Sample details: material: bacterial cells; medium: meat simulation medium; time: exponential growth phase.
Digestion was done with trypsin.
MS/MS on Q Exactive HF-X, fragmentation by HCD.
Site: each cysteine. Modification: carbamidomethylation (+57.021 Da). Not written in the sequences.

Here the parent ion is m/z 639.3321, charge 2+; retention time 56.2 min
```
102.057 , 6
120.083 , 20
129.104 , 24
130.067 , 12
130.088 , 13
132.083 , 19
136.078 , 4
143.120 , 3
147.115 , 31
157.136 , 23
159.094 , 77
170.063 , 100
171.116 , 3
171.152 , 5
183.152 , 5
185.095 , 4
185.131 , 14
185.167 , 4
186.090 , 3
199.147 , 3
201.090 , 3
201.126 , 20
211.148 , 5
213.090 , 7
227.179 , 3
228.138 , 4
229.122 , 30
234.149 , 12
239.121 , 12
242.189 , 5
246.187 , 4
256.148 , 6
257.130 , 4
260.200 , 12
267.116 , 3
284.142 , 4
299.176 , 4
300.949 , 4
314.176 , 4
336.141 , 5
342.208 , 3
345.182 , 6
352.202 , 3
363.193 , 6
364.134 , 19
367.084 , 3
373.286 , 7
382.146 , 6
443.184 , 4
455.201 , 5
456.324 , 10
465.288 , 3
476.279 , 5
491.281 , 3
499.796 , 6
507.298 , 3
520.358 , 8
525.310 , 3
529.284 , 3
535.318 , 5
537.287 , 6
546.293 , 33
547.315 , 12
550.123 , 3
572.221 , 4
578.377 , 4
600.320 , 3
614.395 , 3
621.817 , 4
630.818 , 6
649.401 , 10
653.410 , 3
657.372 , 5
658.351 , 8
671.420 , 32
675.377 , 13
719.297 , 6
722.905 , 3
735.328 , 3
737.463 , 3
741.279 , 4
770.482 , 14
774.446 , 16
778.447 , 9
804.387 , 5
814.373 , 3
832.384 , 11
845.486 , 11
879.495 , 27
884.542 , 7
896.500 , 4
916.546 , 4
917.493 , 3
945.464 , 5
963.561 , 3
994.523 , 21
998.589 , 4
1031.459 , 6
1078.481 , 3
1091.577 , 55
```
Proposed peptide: WPDTEEFLIK [near certain, 99%]
PTMs: none | Chemical formula: C61H88N12O18 | Monoisotopic mass: 1276.6340 Da | Error: +12.3 ppm | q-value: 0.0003 | Protein: RNase adapter RapZ (CNY62_01025, A0A291BV75) | Protein positions: 219-228
Peak identities: 159.094 [imm W]; 1091.577 [y9]; 546.293 [y9^2+]; 147.115 [y1]; 879.495 [y7]; 129.104 [y1-H2O]; 994.523 [y8]; 120.083 [imm F]; 130.088 [y1-NH3]; 260.200 [y2]; 649.401 [y5]; 778.447 [y6]; 520.358 [y4]; 373.286 [y3]; 256.148 [a2]; 630.818 [precursor-NH3^2+]; 719.297 [internal PDTEEF]; 537.287 [y9-H2O^2+]; 102.057 [imm E]; 242.189 [y2-H2O]; 284.142 [b2]; 443.184 [internal PDTE]
Further peaks fit a co-eluting peptide: VEIKPLGFNAAVQALESK (3+), giving 229.122 [b2]; 234.149 [y2]; 342.208 [b3]; 363.193 [y3]; 476.279 [y4]; 547.315 [y5]; 675.377 [y6]; 737.463 [b7]; 774.446 [y7]; 845.486 [y8]; 884.542 [b8]